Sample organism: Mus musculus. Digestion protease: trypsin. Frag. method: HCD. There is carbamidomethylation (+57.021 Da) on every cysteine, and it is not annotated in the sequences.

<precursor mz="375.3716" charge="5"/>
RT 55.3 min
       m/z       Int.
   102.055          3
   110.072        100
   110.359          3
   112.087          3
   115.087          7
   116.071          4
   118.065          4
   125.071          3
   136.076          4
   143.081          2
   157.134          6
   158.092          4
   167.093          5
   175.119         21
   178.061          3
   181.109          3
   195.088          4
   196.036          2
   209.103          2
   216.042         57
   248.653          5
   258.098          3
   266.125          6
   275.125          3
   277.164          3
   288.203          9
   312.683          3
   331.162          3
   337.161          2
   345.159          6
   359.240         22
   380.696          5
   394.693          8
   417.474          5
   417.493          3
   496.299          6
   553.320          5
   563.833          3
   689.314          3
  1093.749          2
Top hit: HHREEVY(ph)M(ox)AAGHALR (secure, 99%)
Elemental formula: C76H118N27O25PS
Monoisotopic mass: 1871.8251 Da
Error: -1.8 ppm
Bonds covered: 9 of 14
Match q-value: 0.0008
Source protein: Protein phosphatase 1 regulatory subunit 29 (Elfn2, Q68FM6)
Taxon: Mus musculus
Precursor neutral mass: 1871.822 Da
Order taken from the database: R3-E5, Y7-A9
Peak assignments: 102.06 = Imm-E, 110.07 = Imm-H, 112.09 = Imm-R-NH3, 115.09 = internal AA-CO, 136.08 = Imm-Y, 143.08 = internal AA, 158.09 = y1-NH3+, 167.09 = internal GH-CO, 175.12 = y1+, 181.11 = internal HA-CO, 195.09 = internal GH, 209.10 = internal HA, 216.04 = Imm-Y(ph), 248.65 = y4++, 266.13 = internal AGH, 275.13 = b2+, 277.16 = y5++, 288.20 = y2+, 312.68 = y6++, 337.16 = internal AAGH, 345.16 = b5++, 359.24 = y3+, 394.69 = b6++, 496.30 = y4+, 553.32 = y5+, 689.31 = b5+